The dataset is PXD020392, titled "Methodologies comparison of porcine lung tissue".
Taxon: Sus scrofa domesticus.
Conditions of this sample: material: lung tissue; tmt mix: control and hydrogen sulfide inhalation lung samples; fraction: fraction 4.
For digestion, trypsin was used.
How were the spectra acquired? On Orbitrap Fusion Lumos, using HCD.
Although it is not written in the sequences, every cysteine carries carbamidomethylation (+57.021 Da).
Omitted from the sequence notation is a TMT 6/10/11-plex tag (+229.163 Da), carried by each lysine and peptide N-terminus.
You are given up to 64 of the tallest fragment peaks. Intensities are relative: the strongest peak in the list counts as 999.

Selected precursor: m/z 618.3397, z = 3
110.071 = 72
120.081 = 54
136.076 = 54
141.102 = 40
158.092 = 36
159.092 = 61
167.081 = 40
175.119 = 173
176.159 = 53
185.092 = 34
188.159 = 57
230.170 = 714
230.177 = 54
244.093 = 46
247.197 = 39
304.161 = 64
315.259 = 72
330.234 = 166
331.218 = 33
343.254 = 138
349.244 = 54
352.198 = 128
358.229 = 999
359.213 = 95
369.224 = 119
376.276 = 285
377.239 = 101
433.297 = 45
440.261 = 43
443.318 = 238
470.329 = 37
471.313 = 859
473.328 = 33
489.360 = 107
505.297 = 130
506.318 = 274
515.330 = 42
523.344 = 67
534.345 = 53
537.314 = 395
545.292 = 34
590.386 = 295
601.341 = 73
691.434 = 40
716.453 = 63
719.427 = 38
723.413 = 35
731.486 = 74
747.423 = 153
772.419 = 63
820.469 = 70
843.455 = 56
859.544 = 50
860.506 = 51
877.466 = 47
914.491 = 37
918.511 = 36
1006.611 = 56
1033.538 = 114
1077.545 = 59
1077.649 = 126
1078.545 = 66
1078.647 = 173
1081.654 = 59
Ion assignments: [(136.076, "imm(Y)"), (158.092, "y1-NH3+"), (175.119, "y1+"), (230.170, "tag ion"), (315.259, "a1+"), (343.254, "b1+"), (352.198, "y3-NH3+"), (369.224, "y3+"), (440.261, "y4+"), (506.318, "b2+"), (537.314, "y5+"), (716.453, "b4+"), (723.413, "y7+"), (820.469, "y8+"), (918.511, "b6+"), (1033.538, "b7+")]
Top hit: IYPLSDDPSVPAPPR [high, 99%]
Mods: only the fixed ones; Error: +2.1 ppm; Measured neutral mass: 1851.997 Da; Order taken from the database: P3-L4, S5-D6, S9-V10